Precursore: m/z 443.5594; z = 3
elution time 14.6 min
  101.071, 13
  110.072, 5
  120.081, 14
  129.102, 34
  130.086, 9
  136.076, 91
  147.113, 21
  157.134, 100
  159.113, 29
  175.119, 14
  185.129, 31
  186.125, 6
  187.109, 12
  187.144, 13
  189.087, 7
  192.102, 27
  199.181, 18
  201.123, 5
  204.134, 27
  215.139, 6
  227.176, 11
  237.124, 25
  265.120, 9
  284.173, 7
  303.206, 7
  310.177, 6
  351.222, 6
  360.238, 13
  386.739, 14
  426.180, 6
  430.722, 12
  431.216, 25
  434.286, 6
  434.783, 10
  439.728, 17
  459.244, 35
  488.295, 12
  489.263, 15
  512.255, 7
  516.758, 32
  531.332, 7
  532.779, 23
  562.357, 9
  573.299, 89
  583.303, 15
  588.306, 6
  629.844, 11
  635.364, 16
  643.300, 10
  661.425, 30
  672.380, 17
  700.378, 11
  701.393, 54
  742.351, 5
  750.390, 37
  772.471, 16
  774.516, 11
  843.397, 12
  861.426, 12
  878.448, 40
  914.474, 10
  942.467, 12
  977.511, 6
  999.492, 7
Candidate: YTSVQDFQGKR, 99%
Modified residues: none
Calculated monoisotopic mass: 1327.6521 Da
Precursor mass error: +3.2 ppm
Bonds covered: 9 of 10
Protein match: ATP phosphoribosyltransferase (hisG, F0RCP4)
Location: 104-114
Taxon: Cellulophaga lytica
Precursor neutral mass: 1327.656 Da
Labelled peaks: 175.119 [y1] | 360.238 [y3] | 488.295 [y4] | 635.364 [y5] | 750.390 [y6] | 878.448 [y7] | 439.728 [y7^2] | 977.511 [y8] | 489.263 [y8^2] | 532.779 [y9^2] | 583.303 [y10^2] | 265.120 [b2] | 861.426 [y7-NH3] | 430.722 [y7-H2O^2] | 431.216 [y7-NH3^2] | 237.124 [a2] | 101.071 [immonium Q] | 120.081 [immonium F] | 136.076 [immonium Y]

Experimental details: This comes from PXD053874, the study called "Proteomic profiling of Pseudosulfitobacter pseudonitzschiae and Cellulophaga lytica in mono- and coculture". Organisms in this study: Cellulophaga lytica and Pseudosulfitobacter pseudonitzschiae. Sample details: material: cells from agar colonies; medium: RMAR agar (1.2% agar). Cleavage enzyme: trypsin. The mass spectrometer used was Orbitrap Exploris 480, with HCD as the fragmentation method.